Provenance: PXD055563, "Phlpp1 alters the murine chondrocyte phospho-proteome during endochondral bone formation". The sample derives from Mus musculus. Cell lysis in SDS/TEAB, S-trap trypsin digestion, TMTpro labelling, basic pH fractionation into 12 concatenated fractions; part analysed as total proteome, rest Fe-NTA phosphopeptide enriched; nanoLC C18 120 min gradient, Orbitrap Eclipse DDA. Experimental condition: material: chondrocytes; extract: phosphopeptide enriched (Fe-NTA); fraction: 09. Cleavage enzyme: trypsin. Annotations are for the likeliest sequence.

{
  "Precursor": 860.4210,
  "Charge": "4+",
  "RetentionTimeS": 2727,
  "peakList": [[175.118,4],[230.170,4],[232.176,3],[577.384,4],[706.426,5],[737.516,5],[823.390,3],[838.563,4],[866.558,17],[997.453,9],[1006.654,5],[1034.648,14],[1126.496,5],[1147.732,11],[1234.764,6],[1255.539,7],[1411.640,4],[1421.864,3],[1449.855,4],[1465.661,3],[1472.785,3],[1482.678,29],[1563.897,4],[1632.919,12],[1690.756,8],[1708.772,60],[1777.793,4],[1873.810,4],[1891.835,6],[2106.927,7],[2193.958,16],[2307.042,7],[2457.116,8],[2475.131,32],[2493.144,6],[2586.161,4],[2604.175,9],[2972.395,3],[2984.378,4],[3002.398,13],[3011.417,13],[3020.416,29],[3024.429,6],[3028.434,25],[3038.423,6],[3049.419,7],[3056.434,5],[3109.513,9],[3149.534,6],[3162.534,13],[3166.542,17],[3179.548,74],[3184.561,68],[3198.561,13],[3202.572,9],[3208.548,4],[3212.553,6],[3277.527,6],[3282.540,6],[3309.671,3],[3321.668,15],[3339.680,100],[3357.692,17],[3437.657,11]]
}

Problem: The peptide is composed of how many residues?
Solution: It has 26 residues.

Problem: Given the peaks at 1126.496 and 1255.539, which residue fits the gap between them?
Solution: The spacing comes out at 129.043. That corresponds to glutamate (E), residue mass 129.043.

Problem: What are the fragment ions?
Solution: y1 = 175.12, y8 = 823.39, y10 = 997.45, y11 = 1126.50, y12 = 1255.54, y13 = 1411.64, y14 = 1482.68, y16 = 1708.77, b1 = 737.52, b2 = 866.56, b4 = 1034.65, b5 = 1147.73, b6 = 1234.76, b8 = 1449.86, b9 = 1563.90, y14-NH3 = 1465.66, y16-H2O = 1690.76, y17-H3PO4 = 1777.79, y18-H3PO4 = 1891.84, y20-H3PO4 = 2106.93, y21-H3PO4 = 2193.96, y22-H3PO4 = 2307.04, y24-H3PO4 = 2475.13, y25-H3PO4 = 2604.18, b10-H3PO4 = 1632.92, a2 = 838.56, a4 = 1006.65, a8 = 1421.86

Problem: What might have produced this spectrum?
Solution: [TMTpro]-K[TMTpro]EPAISSQNS[Phospho]PEAREESSSSSNVSSR
Confidence: 0.99

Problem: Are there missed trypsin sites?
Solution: Cleavage was missed after K1 and R14, for a total of 2.

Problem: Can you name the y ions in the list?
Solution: y1, y8, y10, y11, y12, y13, y14 and y16.